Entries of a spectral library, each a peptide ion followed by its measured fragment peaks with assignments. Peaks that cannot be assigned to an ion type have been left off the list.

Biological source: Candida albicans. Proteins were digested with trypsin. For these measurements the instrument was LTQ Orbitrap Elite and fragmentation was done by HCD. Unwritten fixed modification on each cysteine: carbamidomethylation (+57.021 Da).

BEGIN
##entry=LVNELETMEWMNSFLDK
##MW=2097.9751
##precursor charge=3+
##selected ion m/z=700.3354
#mz|Abund (%)|ion
102.0560|30|immonium E
104.0539|47|immonium M
120.0818|58|immonium F
129.1034|36|y1-H2O
130.0872|19|y1-NH3
147.1136|33|y1
159.0927|100|immonium W
185.1661|43|a2
213.1607|13|b2
215.1403|13|internal EL-CO
216.0993|10|internal NE-CO
226.0838|9|internal NE-H2O
243.1351|12|internal EL
244.0942|34|internal NE
262.1412|16|y2
339.1681|11|internal NEL-H2O
349.1528|9|internal NSF
357.1777|15|internal NEL
375.2278|12|y3
456.2472|8|b4
522.2994|10|y4
609.3303|13|y5
698.3680|12|b6
723.3720|30|y6
854.4086|20|y7
1040.4851|16|y8
END
How sure: 99%

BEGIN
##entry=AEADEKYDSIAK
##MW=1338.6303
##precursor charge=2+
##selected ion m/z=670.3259
#mz|Abund (%)|ion
102.0559|17|immonium E
129.1031|100|y1-H2O
130.0872|34|y1-NH3
136.0764|5|immonium Y
147.1136|60|y1
173.0931|55|a2
187.0726|6|internal AD
200.1405|27|y2-H2O
201.0882|64|b2
201.1235|5|y2-NH3
218.1512|43|y2
230.1516|8|internal EK-CO
240.1355|14|internal EK-H2O
258.1460|22|internal EK
272.1257|9|b3
298.1040|5|internal EAD-H2O
316.1175|6|internal EAD
331.2368|7|y3
387.1499|7|b4
418.2692|15|y4
468.2498|7|y8-H2O(2+)
477.2545|6|y8(2+)
533.2966|6|y5
534.7674|6|y9(2+)
570.2881|18|y10(2+)
634.8085|7|y11(2+)
696.3617|21|y6
824.4615|12|y7
953.5034|10|y8
991.4108|5|b9-H2O
1009.4166|8|b9
1068.5302|9|y9
1139.5652|14|y10
END
How sure: 99%

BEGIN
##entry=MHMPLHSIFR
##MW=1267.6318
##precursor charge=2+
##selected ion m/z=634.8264
#mz|Abund (%)|ion
104.0536|7|immonium M
110.0721|42|immonium H
120.0814|19|immonium F
175.1199|13|y1
241.1130|15|a2
269.1079|100|b2
304.1790|6|y2-H2O
322.1891|7|y2
400.1491|33|b3
522.3070|5|y4
659.3688|6|y5
869.5039|67|y7
1000.5442|25|y8
END
How sure: 99%

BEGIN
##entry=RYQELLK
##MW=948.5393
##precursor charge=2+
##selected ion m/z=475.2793
#mz|Abund (%)|ion
101.0718|5|immonium Q
102.0560|20|immonium E
112.0879|6|immonium R-NH3
129.1031|100|y1-H2O
130.0872|74|y1-NH3
136.0765|50|immonium Y
147.1136|78|y1
260.1984|23|y2
289.1397|10|b4(2+)
303.1469|10|b2-NH3
320.1734|8|b2
448.2337|6|b3
549.2793|10|a4
560.2493|5|b4-NH3
577.2769|74|b4
662.3656|15|a5
690.3608|67|b5
775.4515|33|a6
803.4463|30|b6
END
How sure: 95%